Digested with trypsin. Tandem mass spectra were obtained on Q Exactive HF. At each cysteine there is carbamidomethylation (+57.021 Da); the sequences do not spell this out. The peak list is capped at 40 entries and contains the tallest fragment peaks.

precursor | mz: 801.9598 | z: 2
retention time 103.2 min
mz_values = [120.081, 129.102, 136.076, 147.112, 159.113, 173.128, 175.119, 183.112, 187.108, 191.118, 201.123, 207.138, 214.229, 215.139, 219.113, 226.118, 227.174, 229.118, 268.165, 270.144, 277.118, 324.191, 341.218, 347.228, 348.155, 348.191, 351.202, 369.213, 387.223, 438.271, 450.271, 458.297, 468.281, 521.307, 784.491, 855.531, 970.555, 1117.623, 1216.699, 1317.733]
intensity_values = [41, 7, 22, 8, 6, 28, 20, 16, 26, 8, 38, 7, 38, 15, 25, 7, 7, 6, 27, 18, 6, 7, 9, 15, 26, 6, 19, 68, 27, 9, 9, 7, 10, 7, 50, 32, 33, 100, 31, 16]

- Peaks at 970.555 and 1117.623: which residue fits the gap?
  The gap is 147.068, which matches phenylalanine (F), residue mass 147.068.

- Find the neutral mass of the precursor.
  Using (m/z − 1.00728) × 2, the mass is 1601.905 Da.

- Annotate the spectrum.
  120.081 imm(F) | 129.102 y1-H2O+ | 147.112 y1+ | 159.113 a2+ | 173.128 internal VT-CO | 183.112 internal VT-H2O | 187.108 b2+ | 201.123 internal VT | 226.118 internal PQ | 268.165 b3-H2O+ | 341.218 internal QLV | 347.228 y3+ | 348.191 internal TVF | 369.213 b4-H2O+ | 387.223 b4+ | 438.271 internal PQLV | 468.281 b5-H2O+ | 784.491 y7+ | 855.531 y8+ | 970.555 y9+ | 1117.623 y10+ | 1216.699 y11+ | 1317.733 y12+

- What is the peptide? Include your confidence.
  #1 VSVTVFDAPQLVTVK	0.99

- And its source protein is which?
  C3/C5 convertase (C3, A0A2B4SDG2), residues 913 to 927.

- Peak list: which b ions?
  b2 and b4.